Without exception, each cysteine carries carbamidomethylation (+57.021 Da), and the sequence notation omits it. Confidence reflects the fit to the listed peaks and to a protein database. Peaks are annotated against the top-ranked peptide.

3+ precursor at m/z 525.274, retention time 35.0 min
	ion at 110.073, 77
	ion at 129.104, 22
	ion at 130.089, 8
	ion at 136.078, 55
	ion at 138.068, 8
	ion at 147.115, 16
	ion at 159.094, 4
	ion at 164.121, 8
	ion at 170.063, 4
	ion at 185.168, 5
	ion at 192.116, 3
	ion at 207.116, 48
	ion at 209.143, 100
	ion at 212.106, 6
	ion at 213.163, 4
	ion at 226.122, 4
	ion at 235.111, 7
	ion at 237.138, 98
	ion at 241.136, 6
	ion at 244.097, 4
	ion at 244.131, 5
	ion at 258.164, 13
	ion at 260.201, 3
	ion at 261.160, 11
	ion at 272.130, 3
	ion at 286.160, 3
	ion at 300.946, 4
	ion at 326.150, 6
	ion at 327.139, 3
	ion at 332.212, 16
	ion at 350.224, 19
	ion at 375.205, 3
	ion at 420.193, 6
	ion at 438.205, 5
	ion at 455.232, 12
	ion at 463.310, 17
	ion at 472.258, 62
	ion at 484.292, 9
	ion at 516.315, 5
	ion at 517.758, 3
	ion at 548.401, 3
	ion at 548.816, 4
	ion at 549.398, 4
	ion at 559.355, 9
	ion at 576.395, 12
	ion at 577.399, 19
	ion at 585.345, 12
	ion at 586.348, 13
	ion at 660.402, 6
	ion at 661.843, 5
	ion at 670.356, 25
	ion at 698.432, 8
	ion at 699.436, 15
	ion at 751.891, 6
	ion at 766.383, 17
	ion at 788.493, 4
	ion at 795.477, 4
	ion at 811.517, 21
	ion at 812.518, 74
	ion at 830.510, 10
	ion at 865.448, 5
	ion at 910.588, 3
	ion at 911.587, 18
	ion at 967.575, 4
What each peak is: y1 147.115 | y2 260.201 | y5 559.355 | y6 660.402 | y8 830.510 | y9 967.575 | y9(2+) 484.292 | y10(2+) 548.816 | y12(2+) 670.356 | y13(2+) 751.891 | b2 235.111 | y1-H2O 129.104 | y1-NH3 130.089 | y12-NH3(2+) 661.843 | a2 207.116 | imm. H 110.073 | imm. Y 136.078
Likeliest peptide: AYNEEHGITPTTIK (99%)
Mods: none
Theoretical neutral mass: 1572.7784 Da
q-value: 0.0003
From protein: UvrABC system protein B (uvrB, A0A1D2LJC5)
Neutral mass: 1572.800 Da
Further peaks fit a co-eluting peptide: HVIILPNNK (2+), giving b2 237.138 | y2 261.160 | b3 350.224 | y3 375.205 | b4 463.310 | y4 472.258 | b5 576.395 | y5 585.345 | y6 698.432 | y7 811.517 | y8 910.588

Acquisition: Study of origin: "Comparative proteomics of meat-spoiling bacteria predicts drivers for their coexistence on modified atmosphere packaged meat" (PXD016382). Sample details: material: bacterial cells; medium: meat simulation medium; time: exponential growth phase. Protein cleavage by trypsin. Data were collected with HCD fragmentation on Q Exactive HF-X.